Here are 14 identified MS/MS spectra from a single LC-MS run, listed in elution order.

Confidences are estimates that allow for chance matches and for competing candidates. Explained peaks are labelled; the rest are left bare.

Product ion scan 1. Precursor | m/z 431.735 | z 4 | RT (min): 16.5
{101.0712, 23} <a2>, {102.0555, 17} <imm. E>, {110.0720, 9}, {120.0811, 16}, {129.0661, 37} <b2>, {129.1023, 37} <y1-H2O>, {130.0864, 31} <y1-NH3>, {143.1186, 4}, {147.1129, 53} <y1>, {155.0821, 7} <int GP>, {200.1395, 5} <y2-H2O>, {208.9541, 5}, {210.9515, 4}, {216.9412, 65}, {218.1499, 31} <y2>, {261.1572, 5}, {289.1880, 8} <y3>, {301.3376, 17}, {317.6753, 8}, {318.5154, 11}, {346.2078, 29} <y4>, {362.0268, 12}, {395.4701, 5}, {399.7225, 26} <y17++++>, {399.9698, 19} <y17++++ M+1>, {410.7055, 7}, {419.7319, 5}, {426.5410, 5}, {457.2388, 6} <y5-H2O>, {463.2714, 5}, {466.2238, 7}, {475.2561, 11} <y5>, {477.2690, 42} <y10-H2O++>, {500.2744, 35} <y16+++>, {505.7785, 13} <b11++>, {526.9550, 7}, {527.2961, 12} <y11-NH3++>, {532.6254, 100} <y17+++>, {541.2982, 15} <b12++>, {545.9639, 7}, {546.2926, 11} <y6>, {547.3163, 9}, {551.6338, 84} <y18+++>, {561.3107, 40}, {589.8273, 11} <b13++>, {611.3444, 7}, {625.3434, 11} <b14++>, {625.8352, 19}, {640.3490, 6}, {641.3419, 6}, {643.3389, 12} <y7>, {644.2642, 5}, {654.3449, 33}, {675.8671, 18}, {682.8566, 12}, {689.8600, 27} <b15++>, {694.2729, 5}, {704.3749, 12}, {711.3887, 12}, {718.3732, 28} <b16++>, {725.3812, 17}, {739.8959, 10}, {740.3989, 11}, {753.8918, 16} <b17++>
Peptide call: AGPGRAGSVRTAPAEGAAK (confident, 99%)
Monoisotopic mass: 1722.9125 Da | Protein's organism: Mus musculus

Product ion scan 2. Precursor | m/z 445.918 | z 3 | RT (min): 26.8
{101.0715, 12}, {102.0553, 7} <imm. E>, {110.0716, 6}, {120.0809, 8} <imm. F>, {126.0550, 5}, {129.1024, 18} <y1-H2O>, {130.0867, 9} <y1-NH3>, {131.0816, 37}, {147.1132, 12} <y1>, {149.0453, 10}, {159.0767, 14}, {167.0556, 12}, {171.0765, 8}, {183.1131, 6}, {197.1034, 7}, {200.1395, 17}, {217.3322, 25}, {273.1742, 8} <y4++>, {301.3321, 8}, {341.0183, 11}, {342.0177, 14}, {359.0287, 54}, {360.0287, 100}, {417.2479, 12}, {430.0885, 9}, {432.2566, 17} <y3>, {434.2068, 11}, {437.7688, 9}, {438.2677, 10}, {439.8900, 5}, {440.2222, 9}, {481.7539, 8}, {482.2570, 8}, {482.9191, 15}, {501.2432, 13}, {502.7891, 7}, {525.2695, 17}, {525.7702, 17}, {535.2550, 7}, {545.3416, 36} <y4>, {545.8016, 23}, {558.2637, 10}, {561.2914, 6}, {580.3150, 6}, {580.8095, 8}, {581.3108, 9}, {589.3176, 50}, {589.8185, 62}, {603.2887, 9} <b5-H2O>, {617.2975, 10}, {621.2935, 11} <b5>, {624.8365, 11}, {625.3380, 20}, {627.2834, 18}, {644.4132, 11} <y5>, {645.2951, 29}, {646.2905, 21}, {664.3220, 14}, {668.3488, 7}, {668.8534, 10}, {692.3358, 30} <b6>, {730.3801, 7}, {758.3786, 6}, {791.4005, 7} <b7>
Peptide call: FRETSAVLERK (confident, 99%)
Monoisotopic mass: 1334.7306 Da | Protein's organism: Mus musculus

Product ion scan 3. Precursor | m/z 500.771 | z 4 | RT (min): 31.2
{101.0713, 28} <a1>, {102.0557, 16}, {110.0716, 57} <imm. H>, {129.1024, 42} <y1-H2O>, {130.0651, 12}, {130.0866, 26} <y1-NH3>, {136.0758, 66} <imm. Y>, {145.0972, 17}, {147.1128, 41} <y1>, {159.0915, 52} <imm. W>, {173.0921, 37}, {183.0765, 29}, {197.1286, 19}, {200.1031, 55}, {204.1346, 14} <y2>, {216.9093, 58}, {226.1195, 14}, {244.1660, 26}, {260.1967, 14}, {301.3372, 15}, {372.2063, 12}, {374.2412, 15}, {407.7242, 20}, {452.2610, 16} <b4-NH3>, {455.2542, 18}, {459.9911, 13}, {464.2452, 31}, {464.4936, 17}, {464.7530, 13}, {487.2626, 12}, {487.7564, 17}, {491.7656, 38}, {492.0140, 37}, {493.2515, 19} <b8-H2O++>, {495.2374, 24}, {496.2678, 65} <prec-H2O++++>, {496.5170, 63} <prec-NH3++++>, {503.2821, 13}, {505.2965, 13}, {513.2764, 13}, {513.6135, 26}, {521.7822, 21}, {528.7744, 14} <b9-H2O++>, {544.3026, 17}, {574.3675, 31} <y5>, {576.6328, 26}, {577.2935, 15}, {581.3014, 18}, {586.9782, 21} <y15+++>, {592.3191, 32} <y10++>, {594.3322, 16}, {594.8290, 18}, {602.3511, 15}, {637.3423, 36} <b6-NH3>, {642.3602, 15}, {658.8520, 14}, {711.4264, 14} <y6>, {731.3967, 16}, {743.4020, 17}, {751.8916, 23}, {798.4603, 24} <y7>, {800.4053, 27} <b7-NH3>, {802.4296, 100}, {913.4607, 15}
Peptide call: QLARQGYWAQSHTLRGK (fairly confident, 90%)
Monoisotopic mass: 1999.0500 Da | Protein's organism: Mus musculus

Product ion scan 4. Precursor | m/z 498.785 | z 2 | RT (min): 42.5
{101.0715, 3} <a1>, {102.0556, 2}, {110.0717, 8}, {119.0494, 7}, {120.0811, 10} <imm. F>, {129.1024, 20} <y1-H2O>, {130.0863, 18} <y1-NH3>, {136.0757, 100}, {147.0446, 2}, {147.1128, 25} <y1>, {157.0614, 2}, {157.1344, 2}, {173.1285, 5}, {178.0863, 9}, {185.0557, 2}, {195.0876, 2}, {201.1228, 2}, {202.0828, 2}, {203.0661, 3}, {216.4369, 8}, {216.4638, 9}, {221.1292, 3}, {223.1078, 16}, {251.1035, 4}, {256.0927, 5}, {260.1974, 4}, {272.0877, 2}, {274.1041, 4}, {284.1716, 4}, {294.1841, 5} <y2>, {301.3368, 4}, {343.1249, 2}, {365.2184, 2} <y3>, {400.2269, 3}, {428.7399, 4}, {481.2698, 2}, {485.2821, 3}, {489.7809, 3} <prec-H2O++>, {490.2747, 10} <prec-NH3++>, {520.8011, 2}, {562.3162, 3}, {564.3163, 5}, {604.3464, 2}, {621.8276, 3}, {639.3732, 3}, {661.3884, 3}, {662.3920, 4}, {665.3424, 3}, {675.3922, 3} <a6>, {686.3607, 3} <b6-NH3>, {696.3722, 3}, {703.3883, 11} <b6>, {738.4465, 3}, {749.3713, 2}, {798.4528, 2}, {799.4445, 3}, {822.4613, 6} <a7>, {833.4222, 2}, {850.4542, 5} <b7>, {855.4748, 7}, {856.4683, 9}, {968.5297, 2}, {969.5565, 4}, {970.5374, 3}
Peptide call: QFRSIAFK (fairly confident, 90%)
Monoisotopic mass: 995.5553 Da | Protein's organism: Mus musculus

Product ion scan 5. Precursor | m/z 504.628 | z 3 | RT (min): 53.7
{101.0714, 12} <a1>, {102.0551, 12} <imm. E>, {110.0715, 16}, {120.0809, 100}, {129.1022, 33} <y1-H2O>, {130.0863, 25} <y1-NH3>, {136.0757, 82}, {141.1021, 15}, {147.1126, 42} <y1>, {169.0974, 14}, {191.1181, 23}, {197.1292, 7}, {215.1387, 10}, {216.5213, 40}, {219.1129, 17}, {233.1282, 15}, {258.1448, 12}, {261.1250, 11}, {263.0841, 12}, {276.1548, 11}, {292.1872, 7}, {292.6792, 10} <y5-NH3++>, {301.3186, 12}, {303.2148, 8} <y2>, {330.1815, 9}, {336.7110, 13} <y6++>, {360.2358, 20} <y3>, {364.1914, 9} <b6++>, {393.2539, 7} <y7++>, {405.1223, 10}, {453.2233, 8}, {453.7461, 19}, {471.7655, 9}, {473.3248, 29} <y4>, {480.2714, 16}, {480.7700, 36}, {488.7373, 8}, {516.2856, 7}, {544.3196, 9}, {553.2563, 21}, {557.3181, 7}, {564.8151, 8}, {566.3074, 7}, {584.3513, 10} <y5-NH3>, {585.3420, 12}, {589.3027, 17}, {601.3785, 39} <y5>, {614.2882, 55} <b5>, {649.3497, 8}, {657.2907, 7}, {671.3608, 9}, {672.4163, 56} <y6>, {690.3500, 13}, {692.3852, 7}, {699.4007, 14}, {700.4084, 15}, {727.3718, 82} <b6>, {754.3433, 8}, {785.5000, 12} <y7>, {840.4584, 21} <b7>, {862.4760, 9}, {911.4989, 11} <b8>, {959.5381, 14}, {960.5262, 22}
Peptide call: QRAEELLAQLGRK (confident, 99%)
Monoisotopic mass: 1510.8580 Da | Protein's organism: Mus musculus

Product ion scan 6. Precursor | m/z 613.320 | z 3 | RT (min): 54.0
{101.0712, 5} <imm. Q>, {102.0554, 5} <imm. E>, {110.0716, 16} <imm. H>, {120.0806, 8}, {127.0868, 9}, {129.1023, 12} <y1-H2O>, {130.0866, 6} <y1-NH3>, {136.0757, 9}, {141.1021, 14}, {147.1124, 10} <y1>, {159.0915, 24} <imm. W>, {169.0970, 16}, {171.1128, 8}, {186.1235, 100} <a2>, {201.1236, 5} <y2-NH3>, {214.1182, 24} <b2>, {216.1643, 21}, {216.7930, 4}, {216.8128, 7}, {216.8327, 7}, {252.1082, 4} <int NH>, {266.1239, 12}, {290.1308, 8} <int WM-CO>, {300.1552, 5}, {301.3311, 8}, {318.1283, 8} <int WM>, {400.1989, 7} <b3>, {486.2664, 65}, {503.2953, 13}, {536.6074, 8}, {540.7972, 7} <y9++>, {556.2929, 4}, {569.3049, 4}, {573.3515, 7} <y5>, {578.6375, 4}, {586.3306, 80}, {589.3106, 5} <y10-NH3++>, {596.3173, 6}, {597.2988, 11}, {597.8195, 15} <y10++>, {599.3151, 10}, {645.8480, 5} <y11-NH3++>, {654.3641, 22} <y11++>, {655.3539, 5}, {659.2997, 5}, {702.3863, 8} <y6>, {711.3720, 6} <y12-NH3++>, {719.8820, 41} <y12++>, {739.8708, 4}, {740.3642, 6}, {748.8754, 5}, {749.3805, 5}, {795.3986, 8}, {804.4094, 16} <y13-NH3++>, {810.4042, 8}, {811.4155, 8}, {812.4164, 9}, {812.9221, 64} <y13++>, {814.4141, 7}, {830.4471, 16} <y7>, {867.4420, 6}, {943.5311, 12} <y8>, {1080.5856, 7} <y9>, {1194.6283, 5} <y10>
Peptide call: NVWMINHLQEARQAK (confident, 99%)
Monoisotopic mass: 1836.9417 Da | Protein's organism: Mus musculus

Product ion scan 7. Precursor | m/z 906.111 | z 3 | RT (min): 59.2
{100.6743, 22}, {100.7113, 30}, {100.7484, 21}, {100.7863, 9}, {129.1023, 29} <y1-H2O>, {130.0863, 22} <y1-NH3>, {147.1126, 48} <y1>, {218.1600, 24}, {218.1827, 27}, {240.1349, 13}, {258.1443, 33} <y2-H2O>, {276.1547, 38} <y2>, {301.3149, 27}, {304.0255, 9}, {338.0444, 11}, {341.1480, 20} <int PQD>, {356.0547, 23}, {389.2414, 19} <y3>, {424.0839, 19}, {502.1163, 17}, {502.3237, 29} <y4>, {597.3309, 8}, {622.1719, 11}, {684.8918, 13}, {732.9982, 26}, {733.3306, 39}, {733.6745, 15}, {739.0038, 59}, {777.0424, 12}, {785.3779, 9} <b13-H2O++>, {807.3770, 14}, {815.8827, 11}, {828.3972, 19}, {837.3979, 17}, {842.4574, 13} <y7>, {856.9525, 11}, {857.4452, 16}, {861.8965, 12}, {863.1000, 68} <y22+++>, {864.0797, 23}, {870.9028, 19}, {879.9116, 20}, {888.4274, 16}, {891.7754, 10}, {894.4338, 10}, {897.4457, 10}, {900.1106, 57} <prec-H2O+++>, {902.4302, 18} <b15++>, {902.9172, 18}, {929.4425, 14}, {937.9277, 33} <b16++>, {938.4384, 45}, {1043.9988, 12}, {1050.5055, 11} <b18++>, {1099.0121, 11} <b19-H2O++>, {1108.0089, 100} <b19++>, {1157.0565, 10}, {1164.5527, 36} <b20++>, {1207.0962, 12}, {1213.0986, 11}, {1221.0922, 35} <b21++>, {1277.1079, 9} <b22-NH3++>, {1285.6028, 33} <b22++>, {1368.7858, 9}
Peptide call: EPLMRMSQHYRTGSEAPQDLLEK (fairly confident, 90%)
Monoisotopic mass: 2715.3109 Da | Protein's organism: Mus musculus

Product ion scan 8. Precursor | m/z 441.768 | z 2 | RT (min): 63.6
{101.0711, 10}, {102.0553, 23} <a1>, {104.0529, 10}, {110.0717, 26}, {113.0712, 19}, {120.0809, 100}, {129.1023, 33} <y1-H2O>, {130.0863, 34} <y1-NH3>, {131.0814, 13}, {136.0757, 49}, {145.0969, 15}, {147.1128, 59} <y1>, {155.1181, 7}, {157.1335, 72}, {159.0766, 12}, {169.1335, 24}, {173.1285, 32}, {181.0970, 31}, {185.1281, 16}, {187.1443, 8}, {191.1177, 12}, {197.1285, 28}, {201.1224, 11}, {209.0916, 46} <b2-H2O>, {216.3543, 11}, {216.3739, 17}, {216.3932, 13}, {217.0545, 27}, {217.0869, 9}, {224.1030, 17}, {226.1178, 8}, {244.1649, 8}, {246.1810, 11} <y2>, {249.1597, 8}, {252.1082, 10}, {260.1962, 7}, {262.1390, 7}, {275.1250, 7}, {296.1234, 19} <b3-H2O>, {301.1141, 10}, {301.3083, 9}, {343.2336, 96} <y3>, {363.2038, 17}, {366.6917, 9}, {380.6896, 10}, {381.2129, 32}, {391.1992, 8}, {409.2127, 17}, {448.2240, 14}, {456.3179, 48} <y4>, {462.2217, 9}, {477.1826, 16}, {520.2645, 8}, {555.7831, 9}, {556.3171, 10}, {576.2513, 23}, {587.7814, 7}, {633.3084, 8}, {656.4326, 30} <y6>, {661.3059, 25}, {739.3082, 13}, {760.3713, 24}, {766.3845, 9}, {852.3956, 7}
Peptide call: EPSLLPVK (confident, 99%)
Monoisotopic mass: 881.5222 Da | Protein's organism: Mus musculus

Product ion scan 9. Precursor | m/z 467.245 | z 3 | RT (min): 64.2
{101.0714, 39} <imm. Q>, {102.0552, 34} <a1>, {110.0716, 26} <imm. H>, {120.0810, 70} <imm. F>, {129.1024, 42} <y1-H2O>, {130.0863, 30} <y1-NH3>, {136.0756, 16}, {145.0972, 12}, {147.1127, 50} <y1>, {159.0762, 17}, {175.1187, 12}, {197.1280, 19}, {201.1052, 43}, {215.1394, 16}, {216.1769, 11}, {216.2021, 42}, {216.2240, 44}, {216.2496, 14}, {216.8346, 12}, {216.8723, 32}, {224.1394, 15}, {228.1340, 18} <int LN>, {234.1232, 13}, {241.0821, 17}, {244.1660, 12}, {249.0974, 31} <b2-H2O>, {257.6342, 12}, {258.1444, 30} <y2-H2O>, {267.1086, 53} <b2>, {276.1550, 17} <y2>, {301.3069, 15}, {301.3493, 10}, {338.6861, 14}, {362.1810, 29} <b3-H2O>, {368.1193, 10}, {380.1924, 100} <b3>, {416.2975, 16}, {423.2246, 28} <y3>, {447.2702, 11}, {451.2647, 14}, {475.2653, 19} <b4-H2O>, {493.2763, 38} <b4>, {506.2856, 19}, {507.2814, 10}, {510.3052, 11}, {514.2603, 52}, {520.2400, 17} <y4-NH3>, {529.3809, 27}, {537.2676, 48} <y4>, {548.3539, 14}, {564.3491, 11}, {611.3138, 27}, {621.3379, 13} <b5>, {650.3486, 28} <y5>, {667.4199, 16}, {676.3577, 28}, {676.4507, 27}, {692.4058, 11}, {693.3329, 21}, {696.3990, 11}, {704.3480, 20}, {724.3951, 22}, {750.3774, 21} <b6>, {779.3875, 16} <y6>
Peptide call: EHLIQELNFEK (confident, 99%)
Monoisotopic mass: 1398.7143 Da | Protein's organism: Mus musculus

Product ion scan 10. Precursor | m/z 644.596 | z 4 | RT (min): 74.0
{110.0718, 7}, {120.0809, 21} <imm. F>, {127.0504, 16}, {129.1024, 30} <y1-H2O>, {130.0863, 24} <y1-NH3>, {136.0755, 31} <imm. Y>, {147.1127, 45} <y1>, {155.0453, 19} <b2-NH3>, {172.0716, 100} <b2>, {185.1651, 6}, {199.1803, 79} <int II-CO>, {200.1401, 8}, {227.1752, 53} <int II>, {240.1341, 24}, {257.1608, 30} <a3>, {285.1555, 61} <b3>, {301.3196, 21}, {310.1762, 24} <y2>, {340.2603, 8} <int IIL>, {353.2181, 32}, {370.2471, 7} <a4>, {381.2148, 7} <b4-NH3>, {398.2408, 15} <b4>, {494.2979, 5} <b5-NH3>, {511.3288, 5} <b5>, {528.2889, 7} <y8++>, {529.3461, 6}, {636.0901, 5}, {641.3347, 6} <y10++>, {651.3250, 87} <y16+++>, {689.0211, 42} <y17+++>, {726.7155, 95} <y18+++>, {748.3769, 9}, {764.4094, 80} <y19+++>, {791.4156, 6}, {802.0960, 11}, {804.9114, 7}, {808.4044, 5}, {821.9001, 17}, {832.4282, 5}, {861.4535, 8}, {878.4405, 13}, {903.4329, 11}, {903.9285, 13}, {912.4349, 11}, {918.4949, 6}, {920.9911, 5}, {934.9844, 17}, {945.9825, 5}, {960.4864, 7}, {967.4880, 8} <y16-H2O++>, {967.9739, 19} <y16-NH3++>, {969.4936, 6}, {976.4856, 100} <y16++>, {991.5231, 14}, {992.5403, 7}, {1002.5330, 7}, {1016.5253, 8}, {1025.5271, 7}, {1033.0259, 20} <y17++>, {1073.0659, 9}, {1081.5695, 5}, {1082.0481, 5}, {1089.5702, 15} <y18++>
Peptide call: GNIILIPERSNSPENTRNIFYK (fairly confident, 90%)
Monoisotopic mass: 2574.3554 Da | Protein's organism: Mus musculus

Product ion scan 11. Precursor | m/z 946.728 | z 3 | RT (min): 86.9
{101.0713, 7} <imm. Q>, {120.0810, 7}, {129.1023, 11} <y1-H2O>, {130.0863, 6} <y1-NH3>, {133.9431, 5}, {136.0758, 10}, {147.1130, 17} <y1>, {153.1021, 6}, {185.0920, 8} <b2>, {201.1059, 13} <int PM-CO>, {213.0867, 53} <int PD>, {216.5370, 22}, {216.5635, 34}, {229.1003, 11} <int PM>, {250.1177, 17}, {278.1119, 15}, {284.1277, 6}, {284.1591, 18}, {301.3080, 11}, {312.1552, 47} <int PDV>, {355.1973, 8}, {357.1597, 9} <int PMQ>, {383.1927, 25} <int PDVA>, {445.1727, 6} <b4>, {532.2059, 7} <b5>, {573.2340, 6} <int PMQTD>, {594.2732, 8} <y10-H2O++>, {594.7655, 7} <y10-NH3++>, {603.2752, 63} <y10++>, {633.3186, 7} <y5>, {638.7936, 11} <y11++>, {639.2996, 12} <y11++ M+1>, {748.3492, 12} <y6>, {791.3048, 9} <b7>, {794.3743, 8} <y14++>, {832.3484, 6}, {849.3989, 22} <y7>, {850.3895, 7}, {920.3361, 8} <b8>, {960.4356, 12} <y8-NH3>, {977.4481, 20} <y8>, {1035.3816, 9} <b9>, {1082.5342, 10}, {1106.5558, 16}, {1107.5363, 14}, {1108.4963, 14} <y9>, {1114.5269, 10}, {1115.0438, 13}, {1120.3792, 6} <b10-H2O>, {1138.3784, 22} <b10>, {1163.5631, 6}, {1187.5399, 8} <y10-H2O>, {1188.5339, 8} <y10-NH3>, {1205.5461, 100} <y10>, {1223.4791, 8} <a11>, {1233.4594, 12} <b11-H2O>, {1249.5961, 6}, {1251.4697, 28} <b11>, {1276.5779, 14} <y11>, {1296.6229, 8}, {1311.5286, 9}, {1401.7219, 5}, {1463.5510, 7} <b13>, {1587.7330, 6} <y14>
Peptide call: SPEMSMQEDCIPDVAPMQTDEQTQK (fairly confident, 90%)
Monoisotopic mass: 2837.1864 Da | Protein's organism: Mus musculus

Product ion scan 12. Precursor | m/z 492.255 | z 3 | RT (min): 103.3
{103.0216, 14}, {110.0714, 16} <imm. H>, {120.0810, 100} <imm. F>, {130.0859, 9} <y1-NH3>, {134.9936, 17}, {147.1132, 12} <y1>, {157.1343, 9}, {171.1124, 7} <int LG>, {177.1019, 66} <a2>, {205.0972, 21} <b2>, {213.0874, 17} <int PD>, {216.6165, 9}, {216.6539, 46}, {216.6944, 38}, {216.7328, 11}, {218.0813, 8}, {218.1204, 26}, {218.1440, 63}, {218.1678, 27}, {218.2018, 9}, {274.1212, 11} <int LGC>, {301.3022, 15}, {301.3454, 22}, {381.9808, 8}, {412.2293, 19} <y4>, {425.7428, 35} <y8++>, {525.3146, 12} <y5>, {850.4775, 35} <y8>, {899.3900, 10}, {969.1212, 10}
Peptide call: GFLGCFPDIIGAHK (fairly confident, 90%)
Monoisotopic mass: 1473.7439 Da | Protein's organism: Mus musculus

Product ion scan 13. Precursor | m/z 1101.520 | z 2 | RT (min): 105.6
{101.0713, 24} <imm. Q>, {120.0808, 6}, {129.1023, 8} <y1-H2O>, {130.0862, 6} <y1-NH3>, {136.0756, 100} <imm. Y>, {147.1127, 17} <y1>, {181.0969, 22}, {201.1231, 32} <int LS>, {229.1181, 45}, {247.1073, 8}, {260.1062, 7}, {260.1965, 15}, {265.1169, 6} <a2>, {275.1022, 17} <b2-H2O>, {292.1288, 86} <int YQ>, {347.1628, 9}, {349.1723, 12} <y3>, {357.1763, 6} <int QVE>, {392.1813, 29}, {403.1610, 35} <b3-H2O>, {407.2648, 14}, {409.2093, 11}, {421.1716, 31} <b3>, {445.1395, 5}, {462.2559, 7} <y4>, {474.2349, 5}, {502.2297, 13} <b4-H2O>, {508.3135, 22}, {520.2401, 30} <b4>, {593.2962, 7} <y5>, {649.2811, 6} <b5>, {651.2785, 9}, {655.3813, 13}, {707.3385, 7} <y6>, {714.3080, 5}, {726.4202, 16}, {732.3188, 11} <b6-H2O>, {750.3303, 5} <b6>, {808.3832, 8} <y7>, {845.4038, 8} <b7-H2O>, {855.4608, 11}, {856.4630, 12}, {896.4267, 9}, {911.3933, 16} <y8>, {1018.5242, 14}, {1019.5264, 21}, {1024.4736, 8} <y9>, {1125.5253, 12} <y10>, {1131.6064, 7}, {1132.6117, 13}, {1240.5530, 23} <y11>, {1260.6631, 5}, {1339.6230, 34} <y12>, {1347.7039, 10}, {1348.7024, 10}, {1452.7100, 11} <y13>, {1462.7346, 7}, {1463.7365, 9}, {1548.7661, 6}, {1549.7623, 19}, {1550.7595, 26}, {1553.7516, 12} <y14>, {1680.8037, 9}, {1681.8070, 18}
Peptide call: EYQVETIVDTLCTNMLSDK (confident, 99%)
Monoisotopic mass: 2201.0232 Da | Protein's organism: Mus musculus
Another precursor seems to contribute: DLYQMSDSQLYEAFTFLK (2+), giving b2 229.1181, y2 260.1965, b3 392.1813, y3 407.2648, y4 508.3135, b5 651.2785, y5 655.3813, y6 726.4202, y7 855.4608, y8 1018.5242, y9 1131.6064, y13 1548.7661

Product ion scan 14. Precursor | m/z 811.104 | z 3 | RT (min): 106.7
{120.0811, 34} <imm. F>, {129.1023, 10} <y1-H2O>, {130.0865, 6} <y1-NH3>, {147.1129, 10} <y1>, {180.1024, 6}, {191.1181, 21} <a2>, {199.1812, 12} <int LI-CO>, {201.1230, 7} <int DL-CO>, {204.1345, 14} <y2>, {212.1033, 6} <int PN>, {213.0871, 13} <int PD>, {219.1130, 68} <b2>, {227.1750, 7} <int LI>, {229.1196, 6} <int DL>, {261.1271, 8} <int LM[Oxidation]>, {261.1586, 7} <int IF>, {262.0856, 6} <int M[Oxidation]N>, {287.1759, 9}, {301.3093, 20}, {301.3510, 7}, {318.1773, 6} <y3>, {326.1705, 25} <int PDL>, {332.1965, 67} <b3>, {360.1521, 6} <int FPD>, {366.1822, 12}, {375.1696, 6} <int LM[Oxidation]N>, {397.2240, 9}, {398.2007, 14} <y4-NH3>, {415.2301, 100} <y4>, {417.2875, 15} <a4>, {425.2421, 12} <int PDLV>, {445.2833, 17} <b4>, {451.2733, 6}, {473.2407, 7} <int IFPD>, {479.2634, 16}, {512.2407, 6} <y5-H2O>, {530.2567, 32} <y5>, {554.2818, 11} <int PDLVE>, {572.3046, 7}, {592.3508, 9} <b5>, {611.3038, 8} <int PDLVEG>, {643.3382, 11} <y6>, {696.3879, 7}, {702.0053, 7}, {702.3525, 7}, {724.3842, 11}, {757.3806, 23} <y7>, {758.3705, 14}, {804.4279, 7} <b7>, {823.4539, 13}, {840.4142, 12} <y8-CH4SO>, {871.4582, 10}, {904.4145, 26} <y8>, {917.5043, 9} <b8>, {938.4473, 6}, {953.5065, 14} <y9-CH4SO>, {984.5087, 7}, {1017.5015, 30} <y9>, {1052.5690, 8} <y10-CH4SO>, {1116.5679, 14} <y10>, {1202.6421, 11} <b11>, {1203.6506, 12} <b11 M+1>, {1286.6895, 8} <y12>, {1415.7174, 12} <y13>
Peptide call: FALIFPDLVEGLVLM[Oxidation]NIDPNGK (confident, 99%)
Monoisotopic mass: 2430.2869 Da | Protein's organism: Mus musculus

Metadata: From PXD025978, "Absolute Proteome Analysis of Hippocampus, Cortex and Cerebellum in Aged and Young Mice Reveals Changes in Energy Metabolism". Taxonomy: Mus musculus. Recorded for this sample: strain: C57BL/10J; extract: SDS lysate, MED FASP LysC and trypsin digest. Peptides were produced with trypsin as the protease. Which instrument and fragmentation? Q Exactive HF and HCD.